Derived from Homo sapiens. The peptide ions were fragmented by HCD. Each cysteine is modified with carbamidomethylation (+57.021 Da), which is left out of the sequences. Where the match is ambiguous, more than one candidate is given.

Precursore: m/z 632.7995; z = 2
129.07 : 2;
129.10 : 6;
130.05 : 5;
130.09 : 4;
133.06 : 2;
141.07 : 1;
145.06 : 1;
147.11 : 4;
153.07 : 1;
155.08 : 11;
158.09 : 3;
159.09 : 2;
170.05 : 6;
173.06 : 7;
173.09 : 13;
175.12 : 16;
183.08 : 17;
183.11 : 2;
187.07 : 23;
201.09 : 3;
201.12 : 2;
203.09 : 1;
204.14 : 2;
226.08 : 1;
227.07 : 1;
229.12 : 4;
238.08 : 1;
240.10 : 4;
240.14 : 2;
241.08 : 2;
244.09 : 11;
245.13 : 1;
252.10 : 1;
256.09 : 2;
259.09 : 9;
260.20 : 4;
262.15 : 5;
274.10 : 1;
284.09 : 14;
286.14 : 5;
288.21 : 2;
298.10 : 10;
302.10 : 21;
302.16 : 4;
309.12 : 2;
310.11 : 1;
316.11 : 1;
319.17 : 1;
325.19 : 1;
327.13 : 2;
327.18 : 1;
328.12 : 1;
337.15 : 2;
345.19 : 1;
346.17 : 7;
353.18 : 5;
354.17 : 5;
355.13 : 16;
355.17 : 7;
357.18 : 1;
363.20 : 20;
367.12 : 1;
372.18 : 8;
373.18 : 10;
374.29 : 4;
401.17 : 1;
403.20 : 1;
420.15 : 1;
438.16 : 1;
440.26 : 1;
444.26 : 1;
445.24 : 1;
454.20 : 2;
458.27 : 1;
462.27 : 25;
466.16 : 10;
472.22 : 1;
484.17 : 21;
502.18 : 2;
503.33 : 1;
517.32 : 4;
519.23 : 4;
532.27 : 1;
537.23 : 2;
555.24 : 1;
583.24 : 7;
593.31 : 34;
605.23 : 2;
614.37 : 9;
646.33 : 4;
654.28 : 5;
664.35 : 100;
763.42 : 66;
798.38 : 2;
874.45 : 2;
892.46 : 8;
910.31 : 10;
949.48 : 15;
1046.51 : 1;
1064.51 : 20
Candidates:
1) EADGEVAMVTSR (99%)
Elemental formula: C50H85N15O21S | Calculated monoisotopic mass: 1263.5765 Da | Precursor error: +6.3 ppm | Explained intensity: 75% | Source protein: Transcription factor SOX-5 (SOX5, P35711) | Species: Homo sapiens | Order taken from the database: E1-A2
Labelled peaks:
y(6)	664.35
y(7)	763.42
y(5)	593.31
y(4)	462.27
internal AD	187.07
b(5)-H2O	484.17
internal DGE	302.10
y(3)	363.20
y(10)	1064.51
b(2)-H2O	183.08
b(4)-H2O	355.13
y(1)	175.12
y(9)	949.48
internal DGE-H2O	284.09
a(2)	173.09
internal ADG	244.09
b(3)-H2O	298.10
y(8)	892.46
internal DG	173.06
y(3)-NH3	346.17
b(6)-H2O	583.24
y(2)	262.15
internal GEV	286.14
b(7)-H2O	654.28
internal EV	229.12
internal VAM	302.16
y(6)-H2O	646.33
b(2)	201.09
y(1)-NH3	158.09
internal VT	201.12
y(8)-H2O	874.45
internal VT-H2O	183.11
b(5)	502.18
internal DG-CO	145.06
y(2)-NH3	245.13
y(4)-NH3	445.24
internal GEVA	357.18
y(10)-H2O	1046.51
y(4)-H2O	444.26
internal DGEV	401.17
internal AMVT	403.20
y(3)-H2O	345.19
b(3)	316.11
internal AM	203.09